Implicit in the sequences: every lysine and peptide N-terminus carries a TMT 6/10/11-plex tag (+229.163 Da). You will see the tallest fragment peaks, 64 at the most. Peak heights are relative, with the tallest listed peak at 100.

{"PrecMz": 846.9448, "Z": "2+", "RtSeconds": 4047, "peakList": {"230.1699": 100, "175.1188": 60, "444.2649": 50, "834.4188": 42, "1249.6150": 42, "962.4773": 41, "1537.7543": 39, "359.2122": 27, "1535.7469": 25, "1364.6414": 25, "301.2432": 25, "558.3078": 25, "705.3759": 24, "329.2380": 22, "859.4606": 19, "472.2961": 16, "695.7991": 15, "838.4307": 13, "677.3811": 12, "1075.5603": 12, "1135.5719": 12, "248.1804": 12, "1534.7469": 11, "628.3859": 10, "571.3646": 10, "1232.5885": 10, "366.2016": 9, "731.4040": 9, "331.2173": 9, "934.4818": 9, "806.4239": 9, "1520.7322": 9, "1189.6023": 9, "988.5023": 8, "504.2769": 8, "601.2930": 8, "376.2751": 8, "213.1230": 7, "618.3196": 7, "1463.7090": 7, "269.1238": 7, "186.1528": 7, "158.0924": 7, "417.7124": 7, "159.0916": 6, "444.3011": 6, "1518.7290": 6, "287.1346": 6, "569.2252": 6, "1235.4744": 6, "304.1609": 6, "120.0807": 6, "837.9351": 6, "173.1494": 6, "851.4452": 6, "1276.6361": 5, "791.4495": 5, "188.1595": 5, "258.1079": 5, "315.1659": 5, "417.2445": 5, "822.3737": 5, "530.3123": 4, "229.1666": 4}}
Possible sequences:
1. VDNFEQLNSLER - confident, 99%
Monoisotopic mass: 1691.8682 Da
Intensity explained: 70%
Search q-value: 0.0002
From protein: peptidyl-tRNA hydrolase (Dmel\CG17327, Q9VG06)
Position in protein: 80-91
Species: Drosophila melanogaster
Fragment matches:
120.0807 immonium F
158.0924 y1-NH3
175.1188 y1
230.1699 cleaved tag
258.1079 int. EQ
287.1346 y2-NH3
301.2432 a1
304.1609 y2
315.1659 int. LNS
329.2380 b1
366.2016 y6^2
417.2445 y3
444.2649 b2
504.2769 y4
530.3123 a3
558.3078 b3
601.2930 y5-NH3
618.3196 y5
677.3811 a4
705.3759 b4
731.4040 y6
806.4239 a5
834.4188 b5
837.9351 precursor-H2O^2
838.4307 precursor-NH3^2
859.4606 y7
934.4818 a6
962.4773 b6
988.5023 y8
1075.5603 b7
1135.5719 y9
1189.6023 b8
1232.5885 y10-NH3
1249.6150 y10
1276.6361 b9
1364.6414 y11

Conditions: Taxonomy: Drosophila melanogaster. Sample conditions: run type: fraction series; strain: w1118; material: thorax (skeletal muscle), male; mixed conditions: age 1 week and 8 weeks; fraction: 10. Protein cleavage by trypsin. Instrument = Orbitrap Fusion; fragmentation = HCD.